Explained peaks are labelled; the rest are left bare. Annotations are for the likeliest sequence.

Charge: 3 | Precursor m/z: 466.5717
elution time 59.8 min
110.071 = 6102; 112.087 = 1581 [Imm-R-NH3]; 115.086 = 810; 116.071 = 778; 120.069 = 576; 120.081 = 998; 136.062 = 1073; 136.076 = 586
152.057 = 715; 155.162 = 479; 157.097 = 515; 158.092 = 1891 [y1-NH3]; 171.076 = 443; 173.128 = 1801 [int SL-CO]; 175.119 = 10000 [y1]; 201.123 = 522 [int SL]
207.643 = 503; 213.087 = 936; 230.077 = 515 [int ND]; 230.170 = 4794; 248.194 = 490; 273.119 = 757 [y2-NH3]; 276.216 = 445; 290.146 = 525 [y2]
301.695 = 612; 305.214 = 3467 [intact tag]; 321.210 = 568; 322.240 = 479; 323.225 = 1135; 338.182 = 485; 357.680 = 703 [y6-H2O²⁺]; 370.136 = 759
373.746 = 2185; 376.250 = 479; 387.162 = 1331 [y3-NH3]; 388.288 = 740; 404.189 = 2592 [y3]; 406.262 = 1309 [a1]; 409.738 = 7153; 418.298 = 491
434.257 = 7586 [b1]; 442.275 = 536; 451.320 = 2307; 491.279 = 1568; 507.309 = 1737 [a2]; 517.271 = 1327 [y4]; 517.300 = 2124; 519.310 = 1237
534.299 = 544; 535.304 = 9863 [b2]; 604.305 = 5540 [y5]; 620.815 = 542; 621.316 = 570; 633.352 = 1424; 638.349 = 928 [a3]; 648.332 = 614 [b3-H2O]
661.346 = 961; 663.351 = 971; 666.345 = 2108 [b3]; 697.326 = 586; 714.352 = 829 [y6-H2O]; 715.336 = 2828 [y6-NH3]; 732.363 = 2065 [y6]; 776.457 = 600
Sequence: [+304.2071]-ETMQSLNDR
Match confidence: 99%
Theoretical neutral mass: 1396.6941 Da
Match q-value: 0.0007
Neutral mass: 1396.693 Da
Stretches of unproven order: none

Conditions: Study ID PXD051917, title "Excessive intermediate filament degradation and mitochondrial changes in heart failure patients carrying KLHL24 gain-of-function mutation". Organism(s): Homo sapiens. Proteins were digested with trypsin. The measurements used Orbitrap Exploris 480 as the mass spectrometer and HCD for fragmentation.